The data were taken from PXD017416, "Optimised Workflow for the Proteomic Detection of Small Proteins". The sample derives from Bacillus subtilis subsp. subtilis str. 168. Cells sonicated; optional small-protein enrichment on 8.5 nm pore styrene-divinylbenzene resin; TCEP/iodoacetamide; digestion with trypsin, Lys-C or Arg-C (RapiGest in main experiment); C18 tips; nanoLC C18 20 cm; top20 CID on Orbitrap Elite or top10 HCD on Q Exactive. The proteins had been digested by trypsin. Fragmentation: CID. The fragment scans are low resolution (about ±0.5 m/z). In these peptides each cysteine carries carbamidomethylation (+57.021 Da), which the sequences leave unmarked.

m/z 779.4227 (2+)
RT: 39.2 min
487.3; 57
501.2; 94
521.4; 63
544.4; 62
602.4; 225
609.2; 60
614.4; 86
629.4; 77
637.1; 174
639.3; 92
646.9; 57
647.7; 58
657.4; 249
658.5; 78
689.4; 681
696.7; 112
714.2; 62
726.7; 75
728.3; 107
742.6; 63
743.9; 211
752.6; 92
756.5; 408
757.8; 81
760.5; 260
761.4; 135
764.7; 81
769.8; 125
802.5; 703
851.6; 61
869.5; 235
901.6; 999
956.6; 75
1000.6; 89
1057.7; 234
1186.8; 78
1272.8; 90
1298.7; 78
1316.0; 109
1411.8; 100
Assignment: IEEEGVVLSDQVLK (prob. 99%)
Molecular formula: C68H116N16O25
Intensity explained: 66%
Cleavages seen: 9 of 13
Species: Bacillus subtilis
Residues whose order the peaks leave open: I1-E3, Q11-L13
Ion assignments: y4 487.3, y5 602.4, y6 689.4, y7 802.5, y8 901.6, y9 1000.6, y10 1057.7, y11 1186.8, b4 501.2, b6 657.4, b7 756.5, b8 869.5, b9 956.6, b13 1411.8, b6-H2O 639.3, b8-H2O 851.6, a6 629.4